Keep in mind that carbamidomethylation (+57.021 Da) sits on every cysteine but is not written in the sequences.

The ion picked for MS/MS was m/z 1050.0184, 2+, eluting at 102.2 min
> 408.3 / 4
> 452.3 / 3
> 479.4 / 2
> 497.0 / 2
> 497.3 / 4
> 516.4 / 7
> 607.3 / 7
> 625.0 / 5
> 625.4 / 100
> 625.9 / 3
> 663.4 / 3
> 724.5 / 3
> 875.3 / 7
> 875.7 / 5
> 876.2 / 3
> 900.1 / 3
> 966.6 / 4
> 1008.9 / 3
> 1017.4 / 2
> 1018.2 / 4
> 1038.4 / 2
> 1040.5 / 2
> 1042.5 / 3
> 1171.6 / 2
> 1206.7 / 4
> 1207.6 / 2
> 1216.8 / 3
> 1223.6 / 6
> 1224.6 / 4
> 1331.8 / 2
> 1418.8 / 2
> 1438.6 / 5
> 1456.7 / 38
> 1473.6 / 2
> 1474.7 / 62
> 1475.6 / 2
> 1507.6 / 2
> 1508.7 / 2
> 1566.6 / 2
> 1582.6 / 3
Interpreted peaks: [(625.4, "y6"), (724.5, "y7"), (966.6, "y9"), (1216.8, "y11"), (1331.8, "y12"), (1474.7, "b13"), (607.3, "y6-H2O"), (1456.7, "b13-H2O"), (1475.6, "b13 M+1")]
Suggested sequence: ASYTMTLDSYELVPPNVAK - good, 90%
Monoisotopic mass: 2098.0293 Da; Backbone bonds with an ion: 5 of 18; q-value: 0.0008; Neutral mass: 2098.022 Da

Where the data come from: The sample was taken from Prymnesium parvum. The sample: strain: 12B1; material: lyophilized cell pellet; extract: tryptic peptides (urea/SDS lysate). Proteins were subjected to digestion with trypsin. Spectra from Orbitrap Fusion, fragmentation method CID. MS2 resolution: low (0.5 m/z tolerance).